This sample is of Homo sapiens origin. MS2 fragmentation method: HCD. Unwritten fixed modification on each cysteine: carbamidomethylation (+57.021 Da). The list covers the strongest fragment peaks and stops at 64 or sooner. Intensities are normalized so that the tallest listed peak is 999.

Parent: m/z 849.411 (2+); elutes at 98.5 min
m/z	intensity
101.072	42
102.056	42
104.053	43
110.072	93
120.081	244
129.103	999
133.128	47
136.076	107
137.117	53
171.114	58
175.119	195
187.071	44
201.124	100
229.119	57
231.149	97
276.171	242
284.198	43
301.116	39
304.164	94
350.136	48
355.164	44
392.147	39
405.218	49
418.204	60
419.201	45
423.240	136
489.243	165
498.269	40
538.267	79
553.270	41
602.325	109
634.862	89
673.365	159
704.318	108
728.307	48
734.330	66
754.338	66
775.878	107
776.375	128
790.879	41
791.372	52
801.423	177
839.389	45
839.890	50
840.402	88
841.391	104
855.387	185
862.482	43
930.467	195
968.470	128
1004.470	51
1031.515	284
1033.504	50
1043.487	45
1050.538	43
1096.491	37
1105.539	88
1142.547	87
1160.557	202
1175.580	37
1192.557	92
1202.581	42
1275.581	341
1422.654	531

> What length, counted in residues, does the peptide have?
14 residues in total.

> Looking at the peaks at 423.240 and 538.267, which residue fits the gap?
A gap of 115.027 fits aspartate (D), residue mass 115.027.

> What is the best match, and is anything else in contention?
FKFDETEQALANER [secure, 99%]

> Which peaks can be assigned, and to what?
Q immonium (101.072) | E immonium (102.056) | F immonium (120.081) | y1 (175.119) | b2 (276.171) | y2 (304.164) | int. FDE (392.147) | y3 (418.204) | b3 (423.240) | y4 (489.243) | b4 (538.267) | y5 (602.325) | y6 (673.365) | y13 2+ (775.878) | y13 2+ 13C (776.375) | y7 (801.423) | prec-H2O 2+ (840.402) | y8 (930.467) | y9 (1031.515) | b9 (1096.491) | y10-H2O (1142.547) | y10 (1160.557) | b10-NH3 (1192.557) | y11 (1275.581) | y12 (1422.654)

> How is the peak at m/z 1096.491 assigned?
The ion b9 accounts for m/z 1096.491: the first 9 residues (FKFDETEQA), charge 1+.